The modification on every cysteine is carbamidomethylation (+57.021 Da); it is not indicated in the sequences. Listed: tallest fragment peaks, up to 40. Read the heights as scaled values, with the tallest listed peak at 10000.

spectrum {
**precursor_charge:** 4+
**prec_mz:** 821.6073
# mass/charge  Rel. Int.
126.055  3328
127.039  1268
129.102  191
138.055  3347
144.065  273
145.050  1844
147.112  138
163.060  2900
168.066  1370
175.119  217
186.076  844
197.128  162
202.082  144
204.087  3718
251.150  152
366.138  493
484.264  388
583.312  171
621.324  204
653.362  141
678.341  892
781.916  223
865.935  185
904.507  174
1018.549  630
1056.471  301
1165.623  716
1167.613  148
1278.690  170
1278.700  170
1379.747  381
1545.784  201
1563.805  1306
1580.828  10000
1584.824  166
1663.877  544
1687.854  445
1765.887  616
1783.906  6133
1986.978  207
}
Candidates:
- N(HexNAc2Hex8)STLFNIIGHHTAR, probability 90%
Mass error: -1.0 ppm | Explained intensity: 68% | Stretches of unproven order: N1-S2, H11-A13
Peak annotations:
* 175.119 = y1
* 484.264 = y4
* 621.324 = y5
* 678.341 = y6
* 904.507 = y8
* 1018.549 = y9
* 1165.623 = y10
* 583.312 = y10^2+
* 1278.700 = y11
* 1379.747 = y12
* 202.082 = b2
* 138.055 = HexNAc fragment
* 144.065 = HexNAc fragment
* 168.066 = HexNAc-2H2O
* 186.076 = HexNAc-H2O
* 204.087 = HexNAc
* 366.138 = HexHexNAc
* 1580.828 = Y0
* 1783.906 = Y1
* 1986.978 = Y2

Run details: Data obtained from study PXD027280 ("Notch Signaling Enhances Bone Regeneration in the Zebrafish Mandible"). Source species: Danio rerio. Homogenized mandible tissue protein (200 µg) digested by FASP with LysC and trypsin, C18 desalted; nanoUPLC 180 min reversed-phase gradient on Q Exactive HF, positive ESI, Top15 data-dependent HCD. The sample: material: regenerating mandible tissue. Enzymatic digestion was performed using trypsin. Note that the instrument was Q Exactive HF. The peak lists were processed by MaxQuant, which moves fragments of known charge to their 1+ m/z.